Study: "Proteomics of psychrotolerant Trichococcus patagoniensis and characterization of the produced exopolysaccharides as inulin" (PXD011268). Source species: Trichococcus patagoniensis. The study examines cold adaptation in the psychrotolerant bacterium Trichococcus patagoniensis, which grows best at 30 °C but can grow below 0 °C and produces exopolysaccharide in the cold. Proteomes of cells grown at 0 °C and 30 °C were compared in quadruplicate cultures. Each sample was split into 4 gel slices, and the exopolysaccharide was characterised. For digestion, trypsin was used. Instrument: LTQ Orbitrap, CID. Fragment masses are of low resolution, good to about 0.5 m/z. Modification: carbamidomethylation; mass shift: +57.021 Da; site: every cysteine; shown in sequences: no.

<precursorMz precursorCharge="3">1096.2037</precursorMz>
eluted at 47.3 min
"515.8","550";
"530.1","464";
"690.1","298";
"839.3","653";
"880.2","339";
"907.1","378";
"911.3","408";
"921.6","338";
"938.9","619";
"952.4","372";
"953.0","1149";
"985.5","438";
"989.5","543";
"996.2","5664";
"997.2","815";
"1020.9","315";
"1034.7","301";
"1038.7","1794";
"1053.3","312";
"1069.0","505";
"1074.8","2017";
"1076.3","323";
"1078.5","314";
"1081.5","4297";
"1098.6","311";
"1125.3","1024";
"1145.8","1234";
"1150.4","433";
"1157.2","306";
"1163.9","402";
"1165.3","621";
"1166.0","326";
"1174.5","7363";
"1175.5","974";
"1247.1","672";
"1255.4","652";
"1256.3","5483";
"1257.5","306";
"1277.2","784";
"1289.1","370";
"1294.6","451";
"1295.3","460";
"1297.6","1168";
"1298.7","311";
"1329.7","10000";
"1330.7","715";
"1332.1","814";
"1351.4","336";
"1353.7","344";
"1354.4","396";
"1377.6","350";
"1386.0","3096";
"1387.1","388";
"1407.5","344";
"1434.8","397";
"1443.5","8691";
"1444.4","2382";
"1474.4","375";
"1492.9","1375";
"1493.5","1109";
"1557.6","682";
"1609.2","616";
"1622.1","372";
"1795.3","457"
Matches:
* TAEVDIM(+15.99)YGEGISQVGEIIDM(+15.99)ASEKDIVNK - near certain, 99%
Calculated monoisotopic mass: 3285.5632 Da
Precursor error: +7.9 ppm
Share of listed intensity explained: 58%
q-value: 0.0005
Source protein: Protein RecA (recA, A0A2T5ILH1)
Precursor neutral mass: 3285.589 Da
Order not fixed by the main ion series: T1-V4, I12-S13, Q14-D20, M21-K30
Annotation:
"515.8","550" = n/a;
"530.1","464" = n/a;
"690.1","298" = n/a;
"839.3","653" = n/a;
"880.2","339" = n/a;
"907.1","378" = n/a;
"911.3","408" = n/a;
"921.6","338" = n/a;
"938.9","619" = n/a;
"952.4","372" = n/a;
"953.0","1149" = y17^2;
"985.5","438" = y9-H2O;
"989.5","543" = n/a;
"996.2","5664" = n/a;
"997.2","815" = n/a;
"1020.9","315" = n/a;
"1034.7","301" = n/a;
"1038.7","1794" = n/a;
"1053.3","312" = y19^2;
"1069.0","505" = b20^2;
"1074.8","2017" = n/a;
"1076.3","323" = n/a;
"1078.5","314" = n/a;
"1081.5","4297" = y20^2;
"1098.6","311" = n/a;
"1125.3","1024" = b10;
"1145.8","1234" = y21^2;
"1150.4","433" = y10;
"1157.2","306" = n/a;
"1163.9","402" = n/a;
"1165.3","621" = n/a;
"1166.0","326" = n/a;
"1174.5","7363" = y22^2;
"1175.5","974" = n/a;
"1247.1","672" = n/a;
"1255.4","652" = n/a;
"1256.3","5483" = y23^2;
"1257.5","306" = n/a;
"1277.2","784" = b24-H2O^2;
"1289.1","370" = n/a;
"1294.6","451" = n/a;
"1295.3","460" = n/a;
"1297.6","1168" = n/a;
"1298.7","311" = n/a;
"1329.7","10000" = y24^2;
"1330.7","715" = n/a;
"1332.1","814" = n/a;
"1351.4","336" = n/a;
"1353.7","344" = n/a;
"1354.4","396" = n/a;
"1377.6","350" = n/a;
"1386.0","3096" = y25^2;
"1387.1","388" = n/a;
"1407.5","344" = n/a;
"1434.8","397" = n/a;
"1443.5","8691" = y26^2;
"1444.4","2382" = n/a;
"1474.4","375" = n/a;
"1492.9","1375" = y27^2 or b14-H2O;
"1493.5","1109" = n/a;
"1557.6","682" = n/a;
"1609.2","616" = n/a;
"1622.1","372" = n/a;
"1795.3","457" = n/a